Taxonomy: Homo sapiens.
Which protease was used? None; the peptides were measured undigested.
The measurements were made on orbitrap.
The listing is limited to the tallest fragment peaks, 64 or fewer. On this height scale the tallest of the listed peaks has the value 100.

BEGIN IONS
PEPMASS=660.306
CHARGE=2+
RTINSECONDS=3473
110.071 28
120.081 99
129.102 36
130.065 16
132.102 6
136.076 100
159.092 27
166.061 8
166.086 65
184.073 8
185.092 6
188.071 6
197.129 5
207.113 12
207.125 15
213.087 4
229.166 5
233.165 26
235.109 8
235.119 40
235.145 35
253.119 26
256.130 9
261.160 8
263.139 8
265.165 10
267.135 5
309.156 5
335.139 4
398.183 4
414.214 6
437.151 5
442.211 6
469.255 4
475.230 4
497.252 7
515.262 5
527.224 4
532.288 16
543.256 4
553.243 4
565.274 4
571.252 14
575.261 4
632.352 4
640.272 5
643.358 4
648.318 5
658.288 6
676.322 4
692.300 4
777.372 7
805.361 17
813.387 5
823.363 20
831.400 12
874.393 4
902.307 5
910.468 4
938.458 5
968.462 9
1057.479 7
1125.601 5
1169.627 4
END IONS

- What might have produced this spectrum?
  {"VYPHPGTWESF": "99%"}

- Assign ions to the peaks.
  166.086 y_1+
253.119 y_2+
823.363 y_7+
1057.479 y_9+
263.139 b_2+
497.252 b_4+
938.458 b_8+
235.109 y_2-H2O+
805.361 y_7-H2O+
235.145 a_2+
469.255 a_4+
207.125 int PH-CO
235.119 int PH
256.130 int PGT
398.183 int YPH
442.211 int PGTW
571.252 int PGTWE
658.288 int PGTWES
676.322 int PHPGTW
110.071 immonium H
120.081 immonium F
136.076 immonium Y
159.092 immonium W